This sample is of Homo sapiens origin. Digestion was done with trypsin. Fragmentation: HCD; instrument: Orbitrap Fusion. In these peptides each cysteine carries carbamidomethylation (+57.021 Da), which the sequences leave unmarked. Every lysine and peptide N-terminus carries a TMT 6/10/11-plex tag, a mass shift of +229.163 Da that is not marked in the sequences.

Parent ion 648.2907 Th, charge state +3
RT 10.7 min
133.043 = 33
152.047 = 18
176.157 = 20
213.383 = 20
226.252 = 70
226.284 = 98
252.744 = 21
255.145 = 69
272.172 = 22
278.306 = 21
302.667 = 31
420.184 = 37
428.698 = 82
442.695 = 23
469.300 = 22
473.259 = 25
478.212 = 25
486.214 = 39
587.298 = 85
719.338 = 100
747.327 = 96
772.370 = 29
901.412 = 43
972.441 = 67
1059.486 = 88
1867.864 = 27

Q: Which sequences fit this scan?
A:
  ENNCHSAENNSNAPR, 99%

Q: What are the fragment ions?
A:
719.338 → a4
747.327 → b4
1059.486 → y10
587.298 → b3
255.145 → y2-NH3
972.441 → y9
901.412 → y8
486.214 → b6²⁺
133.043 → Imm-C(cam)
772.370 → y7
478.212 → y9-NH3²⁺
473.259 → b2
442.695 → b5²⁺
272.172 → y2

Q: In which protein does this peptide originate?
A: N-acetyltransferase ESCO2 (ESCO2, Q56NI9), residues 179 to 193.